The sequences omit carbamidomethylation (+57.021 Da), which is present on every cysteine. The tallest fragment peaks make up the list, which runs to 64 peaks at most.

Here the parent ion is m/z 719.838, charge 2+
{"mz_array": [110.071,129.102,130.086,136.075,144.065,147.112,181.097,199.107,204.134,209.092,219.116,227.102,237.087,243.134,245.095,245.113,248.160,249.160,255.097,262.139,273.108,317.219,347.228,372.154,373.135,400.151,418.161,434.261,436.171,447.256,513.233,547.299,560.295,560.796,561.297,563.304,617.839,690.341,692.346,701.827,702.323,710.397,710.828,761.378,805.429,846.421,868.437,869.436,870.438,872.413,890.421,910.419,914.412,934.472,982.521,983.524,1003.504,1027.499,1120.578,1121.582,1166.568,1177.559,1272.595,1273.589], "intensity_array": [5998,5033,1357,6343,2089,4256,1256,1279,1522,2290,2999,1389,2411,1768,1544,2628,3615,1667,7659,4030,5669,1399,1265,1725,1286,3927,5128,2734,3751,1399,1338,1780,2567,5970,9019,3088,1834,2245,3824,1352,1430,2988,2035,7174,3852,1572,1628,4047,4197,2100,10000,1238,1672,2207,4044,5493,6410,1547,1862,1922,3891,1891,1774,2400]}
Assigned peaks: 129.10 (y1-H2O) | 130.09 (y1-NH3) | 136.08 (Imm-Y) | 144.07 (a1) | 147.11 (y1) | 243.13 (internal LE) | 245.11 (a2) | 255.10 (b2-H2O) | 262.14 (y2) | 273.11 (b2) | 372.15 (internal AENG) | 418.16 (b3-H2O) | 436.17 (b3) | 447.26 (y4) | 561.30 (y5) | 690.34 (y6) | 710.83 (prec-H2O^2+) | 761.38 (y7) | 872.41 (y8-H2O) | 890.42 (y8) | 1003.50 (y9) | 1166.57 (y10)
Candidate: (ac)-ETYLEAENGKDK, probability 90%
PTMs: acetylation on the N-terminus; Formula: C61H95N15O25; Calculated monoisotopic mass: 1437.6624 Da; Intensity explained: 48%; Bond coverage: 9 of 11; Precursor neutral mass: 1437.661 Da; Order not fixed by the main ion series: E1-T2, G9-K10

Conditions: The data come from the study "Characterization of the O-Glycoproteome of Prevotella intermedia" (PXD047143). The origin of the sample is Prevotella intermedia ATCC 25611 = DSM 20706. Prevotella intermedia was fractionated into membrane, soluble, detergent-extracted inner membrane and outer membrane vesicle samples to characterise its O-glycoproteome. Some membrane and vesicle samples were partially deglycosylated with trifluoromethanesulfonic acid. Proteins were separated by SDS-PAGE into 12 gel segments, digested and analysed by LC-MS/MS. The sample: strain: ATCC 25611. The protease used was trypsin. Instrument for these spectra: Orbitrap Fusion Lumos.